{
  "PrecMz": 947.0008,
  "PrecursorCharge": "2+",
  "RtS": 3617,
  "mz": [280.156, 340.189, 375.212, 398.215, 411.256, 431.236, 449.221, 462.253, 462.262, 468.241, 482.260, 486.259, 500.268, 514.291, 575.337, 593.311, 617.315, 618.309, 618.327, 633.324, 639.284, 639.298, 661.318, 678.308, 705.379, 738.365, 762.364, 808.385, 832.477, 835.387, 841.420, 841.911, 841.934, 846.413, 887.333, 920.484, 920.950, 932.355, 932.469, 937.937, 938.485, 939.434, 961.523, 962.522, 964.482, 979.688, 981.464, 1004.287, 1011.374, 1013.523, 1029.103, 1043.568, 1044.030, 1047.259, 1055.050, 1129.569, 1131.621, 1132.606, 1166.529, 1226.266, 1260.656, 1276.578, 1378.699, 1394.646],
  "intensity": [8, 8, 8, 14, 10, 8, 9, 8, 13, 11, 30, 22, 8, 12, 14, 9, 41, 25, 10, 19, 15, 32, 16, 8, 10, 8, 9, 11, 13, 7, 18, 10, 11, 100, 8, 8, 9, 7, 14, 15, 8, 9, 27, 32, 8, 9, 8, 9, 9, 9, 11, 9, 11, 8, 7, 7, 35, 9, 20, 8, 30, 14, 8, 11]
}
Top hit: IVSGEFEGIEGSILSLDK
Est. probability: 90%
Modified residues: none
Elemental formula: C84H137N19O30
Theoretical neutral mass: 1891.9779 Da
Bond coverage: 7 of 17
Protein match: 50S ribosomal protein L24 (NEF87_003557, A0ABY6HY79)
Position in protein: 54-71
Precursor neutral mass: 1891.987 Da
Marked peaks: 462.253 (y4), 468.241 (b5-H2O), 486.259 (b5), 575.337 (y5), 633.324 (b6), 762.364 (b7), 832.477 (y8), 932.469 (b9), 938.485 (precursor-NH3^2), 961.523 (y9), 962.522 (y9+i), 1131.621 (y11), 1260.656 (y12)

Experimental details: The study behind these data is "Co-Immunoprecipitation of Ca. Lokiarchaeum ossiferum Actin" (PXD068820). The sample comes from Candidatus Lokiarchaeum ossiferum. Sample details: material: formaldehyde-crosslinked cell lysate; treatment: anti-Lokiactin antibody pull-down; extract: immunoprecipitation, on-bead digest. Digestion protease: trypsin. Instrument | timsTOF HT.